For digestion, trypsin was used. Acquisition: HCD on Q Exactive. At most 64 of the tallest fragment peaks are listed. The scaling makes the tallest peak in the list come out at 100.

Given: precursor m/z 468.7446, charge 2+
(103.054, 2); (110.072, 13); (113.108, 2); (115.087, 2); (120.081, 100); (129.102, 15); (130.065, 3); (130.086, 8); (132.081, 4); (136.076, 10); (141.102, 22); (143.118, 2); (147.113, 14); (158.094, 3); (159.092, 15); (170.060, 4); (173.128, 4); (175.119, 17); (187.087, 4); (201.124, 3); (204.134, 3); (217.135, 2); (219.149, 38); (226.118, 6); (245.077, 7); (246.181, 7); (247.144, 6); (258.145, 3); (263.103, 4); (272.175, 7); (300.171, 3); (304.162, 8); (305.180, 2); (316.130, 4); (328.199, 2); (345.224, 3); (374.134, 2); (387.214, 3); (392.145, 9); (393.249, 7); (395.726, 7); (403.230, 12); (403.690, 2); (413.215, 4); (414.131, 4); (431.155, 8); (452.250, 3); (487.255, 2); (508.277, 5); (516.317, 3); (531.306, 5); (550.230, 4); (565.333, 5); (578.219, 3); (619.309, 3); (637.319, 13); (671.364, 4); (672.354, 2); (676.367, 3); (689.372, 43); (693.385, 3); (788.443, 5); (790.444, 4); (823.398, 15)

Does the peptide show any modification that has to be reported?
No, none.

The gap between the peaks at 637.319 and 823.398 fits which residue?
The difference is 186.079, which corresponds to tryptophan (W), residue mass 186.079.

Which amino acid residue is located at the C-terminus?
K, lysine.

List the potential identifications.
IWEDFVK
ID confidence: firm, 99%

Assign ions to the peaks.
120.08 [imm(F)], 129.10 [y1-H2O], 130.09 [y1-NH3], 147.11 [y1], 159.09 [imm(W)], 246.18 [y2], 272.18 [a2], 300.17 [b2], 374.13 [EDF-H2O internal], 392.15 [EDF internal], 393.25 [y3], 403.69 [y6-NH3 2+], 431.16 [WED internal], 508.28 [y4], 619.31 [y5-H2O], 637.32 [y5], 823.40 [y6]

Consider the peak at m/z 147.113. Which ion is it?
The ion y1 gives the peak at m/z 147.113; it corresponds to the last residue (K), charge 1+.

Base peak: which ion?
The peak at m/z 120.081 is the ion imm(F), which here means the immonium ion of phenylalanine.

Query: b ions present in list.
b2.

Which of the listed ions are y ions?
y1, y2, y3, y4, y5 and y6.